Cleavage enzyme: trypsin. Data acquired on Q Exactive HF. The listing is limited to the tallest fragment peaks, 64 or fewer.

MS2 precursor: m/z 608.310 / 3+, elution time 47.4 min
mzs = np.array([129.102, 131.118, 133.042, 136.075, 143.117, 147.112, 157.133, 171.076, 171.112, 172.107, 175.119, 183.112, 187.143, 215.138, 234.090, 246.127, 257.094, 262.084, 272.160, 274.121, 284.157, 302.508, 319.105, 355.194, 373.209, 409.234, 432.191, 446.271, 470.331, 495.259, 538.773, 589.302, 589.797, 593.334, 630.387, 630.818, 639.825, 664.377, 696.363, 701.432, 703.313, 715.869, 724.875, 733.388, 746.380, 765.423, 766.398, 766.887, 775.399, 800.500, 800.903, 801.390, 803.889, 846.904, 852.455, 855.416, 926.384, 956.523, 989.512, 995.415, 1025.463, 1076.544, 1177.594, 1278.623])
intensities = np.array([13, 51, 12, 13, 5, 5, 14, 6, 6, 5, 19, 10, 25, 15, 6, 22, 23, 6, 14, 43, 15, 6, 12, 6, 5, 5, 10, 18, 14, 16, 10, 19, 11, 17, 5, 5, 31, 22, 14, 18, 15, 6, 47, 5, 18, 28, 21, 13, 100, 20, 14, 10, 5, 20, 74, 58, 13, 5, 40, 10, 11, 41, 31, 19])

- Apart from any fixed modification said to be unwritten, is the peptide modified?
  Affirmative: carbamidomethylation on C2.

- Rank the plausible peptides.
  IC[Carbamidomethyl]TGLTTSHSTAFGITR
Est. probability: 99%
Next best: none close

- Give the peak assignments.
  133.04: immonium C(cam)
143.12: int GL-CO
171.11: int GL
175.12: y1+
187.14: int LT-CO
215.14: int LT
234.09: int C[Carbamidomethyl]T-CO
246.13: a2+
262.08: int C[Carbamidomethyl]T
272.16: int TGL
274.12: b2+
319.11: int C[Carbamidomethyl]TG
373.21: int TGLT
432.19: b4+
446.27: y4+
495.26: y9++
538.77: y10++
589.30: y11++
593.33: y5+
630.82: y12-H2O++
639.83: y12++
664.38: y6+
696.36: y13++
715.87: y14-H2O++
724.88: y14++
765.42: y7+
766.40: y15-H2O++
766.89: y15-NH3++
775.40: y15++
846.90: y16-NH3++
852.46: y8+
855.42: y16++
989.51: y9+
1076.54: y10+
1177.59: y11+
Apparently also in the isolation window: HTSNSNLDGVVAEVVKR (3+, m/z 608.99): y5+ 630.39, y6+ 701.43, y7+ 800.50, b10+ 1025.46